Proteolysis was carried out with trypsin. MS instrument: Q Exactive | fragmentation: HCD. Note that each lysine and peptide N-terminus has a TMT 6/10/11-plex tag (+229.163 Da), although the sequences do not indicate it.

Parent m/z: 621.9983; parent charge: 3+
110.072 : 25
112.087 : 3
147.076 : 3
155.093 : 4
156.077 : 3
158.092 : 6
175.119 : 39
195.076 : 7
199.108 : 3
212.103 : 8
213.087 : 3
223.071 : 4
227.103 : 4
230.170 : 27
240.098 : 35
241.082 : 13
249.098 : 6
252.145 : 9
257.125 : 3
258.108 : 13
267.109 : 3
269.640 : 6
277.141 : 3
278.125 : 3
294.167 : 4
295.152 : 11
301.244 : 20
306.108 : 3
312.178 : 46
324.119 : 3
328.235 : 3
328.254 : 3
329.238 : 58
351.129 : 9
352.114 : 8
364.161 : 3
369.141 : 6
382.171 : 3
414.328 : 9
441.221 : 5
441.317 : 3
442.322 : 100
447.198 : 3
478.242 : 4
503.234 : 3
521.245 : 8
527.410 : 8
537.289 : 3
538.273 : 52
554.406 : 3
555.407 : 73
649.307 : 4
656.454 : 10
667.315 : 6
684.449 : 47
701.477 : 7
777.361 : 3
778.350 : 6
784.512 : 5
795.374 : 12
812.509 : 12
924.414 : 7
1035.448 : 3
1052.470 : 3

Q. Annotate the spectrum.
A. y1 at 175.12; y2 at 312.18; y3 at 441.22; y4 at 538.27; y4 2+ at 269.64; y5 at 667.32; y6 at 795.37; y7 at 924.41; y8 at 1052.47; b1 at 329.24; b2 at 442.32; b3 at 555.41; b4 at 684.45; b5 at 812.51; y1-NH3 at 158.09; y2-H2O at 294.17; y2-NH3 at 295.15; y4-NH3 at 521.25; y5-H2O at 649.31; y6-H2O at 777.36; y6-NH3 at 778.35; y8-NH3 at 1035.45; a1 at 301.24; a2 at 414.33; a3 at 527.41; a4 at 656.45; a5 at 784.51; int. EP-CO at 199.11; int. EP at 227.10; int. EQ-H2O at 240.10; int. QQ at 257.13; int. EQ at 258.11; int. Q[+0.9840]H at 267.11; int. PQ[+0.9840]H at 364.16; immonium H at 110.07; immonium R-NH3 at 112.09; cleaved tag at 230.17

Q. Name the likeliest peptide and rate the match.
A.
- VLLEQQEQEPQ[+0.9840]HR (confident, 99%)

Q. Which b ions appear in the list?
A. b1, b2, b3, b4 and b5.

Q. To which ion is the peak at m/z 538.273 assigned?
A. Identity of m/z 538.273: y4 - the last 4 residues (PQHR), charge 1+.

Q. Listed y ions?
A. y1, y2, y3, y4, y5, y6, y7 and y8.

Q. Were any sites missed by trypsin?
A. There are none.